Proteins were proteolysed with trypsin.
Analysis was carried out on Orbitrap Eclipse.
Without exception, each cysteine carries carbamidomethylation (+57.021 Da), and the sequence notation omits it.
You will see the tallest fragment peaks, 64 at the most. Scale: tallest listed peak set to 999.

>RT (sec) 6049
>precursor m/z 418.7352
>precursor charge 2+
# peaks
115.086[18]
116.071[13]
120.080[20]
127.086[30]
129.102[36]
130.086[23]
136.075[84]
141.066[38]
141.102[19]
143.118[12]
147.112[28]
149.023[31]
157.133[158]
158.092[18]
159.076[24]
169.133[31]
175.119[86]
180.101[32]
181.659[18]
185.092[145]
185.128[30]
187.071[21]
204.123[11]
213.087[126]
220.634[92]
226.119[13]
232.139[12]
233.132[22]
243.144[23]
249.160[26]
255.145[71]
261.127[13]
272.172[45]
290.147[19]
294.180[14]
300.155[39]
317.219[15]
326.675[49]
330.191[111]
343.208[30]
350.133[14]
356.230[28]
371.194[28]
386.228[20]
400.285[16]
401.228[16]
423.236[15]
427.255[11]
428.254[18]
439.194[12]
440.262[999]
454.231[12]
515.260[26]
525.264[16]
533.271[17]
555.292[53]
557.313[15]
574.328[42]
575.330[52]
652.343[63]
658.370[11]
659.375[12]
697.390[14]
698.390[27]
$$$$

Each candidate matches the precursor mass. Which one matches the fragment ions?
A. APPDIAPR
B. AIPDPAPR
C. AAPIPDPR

B = AIPDPAPR.

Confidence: almost certain, 99%
Identified fragments: 175.119 y1, 272.172 y2, 343.208 y3, 440.262 y4, 220.634 y4^2, 555.292 y5, 652.343 y6, 326.675 y6^2, 185.128 b2, 158.092 y1-17, 255.145 y2-17, 423.236 y4-17, 157.133 a2, 185.092 internal-PD-28, 213.087 internal-PD